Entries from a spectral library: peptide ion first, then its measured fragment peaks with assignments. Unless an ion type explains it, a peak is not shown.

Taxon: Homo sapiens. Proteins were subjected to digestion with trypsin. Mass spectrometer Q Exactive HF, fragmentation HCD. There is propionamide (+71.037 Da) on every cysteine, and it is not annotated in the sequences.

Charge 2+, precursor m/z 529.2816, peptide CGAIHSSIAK
mz 84.081 intensity 31 [imm K-NH3]
mz 86.097 intensity 100 [imm L/I]
mz 110.072 intensity 14 [imm H]
mz 129.102 intensity 43 [y1-H2O]
mz 130.086 intensity 25 [y1-NH3]
mz 147.059 intensity 17 [a1]
mz 147.113 intensity 47 [y1]
mz 200.139 intensity 6 [y2-H2O]
mz 218.150 intensity 22 [y2]
mz 232.075 intensity 14 [b2]
mz 303.112 intensity 47 [b3]
mz 442.251 intensity 5 [y9++]
mz 505.301 intensity 15 [y5]
mz 520.276 intensity 7 [p-H2O++]
mz 520.766 intensity 32 [p-NH3++]
mz 553.255 intensity 8 [b5]
mz 642.357 intensity 30 [y6]
mz 727.313 intensity 5 [b7]
mz 755.443 intensity 11 [y7]
mz 822.389 intensity 5 [b8-H2O]
mz 826.475 intensity 7 [y8]
mz 827.471 intensity 7 [y8 isotope]
mz 840.394 intensity 6 [b8]
mz 883.497 intensity 9 [y9]
mz 911.447 intensity 7 [b9]
Estimated probability: 99%